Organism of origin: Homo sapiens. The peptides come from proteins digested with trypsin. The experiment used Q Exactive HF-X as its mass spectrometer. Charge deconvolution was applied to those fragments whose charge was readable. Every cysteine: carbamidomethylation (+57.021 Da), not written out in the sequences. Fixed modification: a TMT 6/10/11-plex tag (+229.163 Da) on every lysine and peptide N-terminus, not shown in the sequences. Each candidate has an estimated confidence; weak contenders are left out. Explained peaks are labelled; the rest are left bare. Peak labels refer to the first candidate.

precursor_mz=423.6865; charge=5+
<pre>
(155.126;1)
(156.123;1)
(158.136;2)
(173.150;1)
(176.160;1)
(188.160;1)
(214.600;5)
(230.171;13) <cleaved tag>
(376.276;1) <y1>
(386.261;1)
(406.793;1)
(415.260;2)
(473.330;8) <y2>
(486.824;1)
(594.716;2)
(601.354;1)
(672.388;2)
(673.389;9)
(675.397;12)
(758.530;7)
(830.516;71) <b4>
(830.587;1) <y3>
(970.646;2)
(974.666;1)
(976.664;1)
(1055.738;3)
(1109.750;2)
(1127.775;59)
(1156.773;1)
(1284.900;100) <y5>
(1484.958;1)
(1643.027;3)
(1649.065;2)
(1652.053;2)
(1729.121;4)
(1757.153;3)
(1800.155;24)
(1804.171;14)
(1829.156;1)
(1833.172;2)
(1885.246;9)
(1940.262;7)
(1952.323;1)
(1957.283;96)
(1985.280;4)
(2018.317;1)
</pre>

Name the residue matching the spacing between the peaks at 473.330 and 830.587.
The spacing comes out at 357.257. That corresponds to lysine (K) with a TMT 6/10/11-plex tag, residue mass 357.258.

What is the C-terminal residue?
It is lysine (K).

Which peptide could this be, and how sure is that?
1. AKGDPKKPK: 98%

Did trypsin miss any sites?
The missed-cleavage count is 2, with no cut after K2 and K6.

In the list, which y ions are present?
y1, y2, y3 and y5.

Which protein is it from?
High mobility group protein B3 (HMGB3, O15347), residues 2 to 10.

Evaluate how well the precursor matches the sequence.
The calculated m/z comes out at 423.6865, for an error of 0.0 ppm.